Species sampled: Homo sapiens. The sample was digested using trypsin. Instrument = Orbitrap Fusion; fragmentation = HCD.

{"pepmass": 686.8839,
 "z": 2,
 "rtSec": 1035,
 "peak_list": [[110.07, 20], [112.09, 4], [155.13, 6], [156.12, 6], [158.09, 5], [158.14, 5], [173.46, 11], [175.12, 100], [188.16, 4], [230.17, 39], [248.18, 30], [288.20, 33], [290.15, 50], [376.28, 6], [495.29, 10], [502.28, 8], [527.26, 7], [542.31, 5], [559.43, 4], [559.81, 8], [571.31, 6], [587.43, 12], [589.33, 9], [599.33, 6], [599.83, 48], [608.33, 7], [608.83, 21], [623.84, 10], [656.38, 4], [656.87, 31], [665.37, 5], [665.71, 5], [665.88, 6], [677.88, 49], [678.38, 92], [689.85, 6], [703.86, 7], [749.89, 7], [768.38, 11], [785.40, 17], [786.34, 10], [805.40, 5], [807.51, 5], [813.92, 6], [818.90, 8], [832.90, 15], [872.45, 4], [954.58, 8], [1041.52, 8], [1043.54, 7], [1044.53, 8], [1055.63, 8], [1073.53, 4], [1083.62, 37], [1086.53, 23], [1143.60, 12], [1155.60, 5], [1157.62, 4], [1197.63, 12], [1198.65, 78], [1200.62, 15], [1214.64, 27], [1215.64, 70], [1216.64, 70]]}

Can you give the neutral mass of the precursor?
The calculation (m/z − 1.00728) × 2 returns 1371.753 Da.

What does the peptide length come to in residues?
A total of 7 residues.

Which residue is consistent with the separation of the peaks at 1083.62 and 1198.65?
The spacing of 115.03 matches aspartate (D), whose residue mass is 115.03.

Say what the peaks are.
175.12: y1+
290.15: y2+
786.34: y6+
587.43: b1+
807.51: b3+
954.58: b4+
1083.62: b5+
542.31: b5++
1198.65: b6+
599.83: b6++
158.09: y1-NH3+
559.43: a1+
1055.63: a5+
677.88: p-H2O++
678.38: p-NH3++
112.09: immonium R-NH3
230.17: whole tag

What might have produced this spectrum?
1) (tmt)-K(tmt)GYFEDR 95%
Likely interfering peptide: (tmt)-ASNPADVSDLR [z=2] - y2+ 288.20, b3+ 502.28, y5+ 589.33, b4+ 599.33, b6+ 785.40, y8+ 872.45, y10+ 1073.53, b9+ 1086.53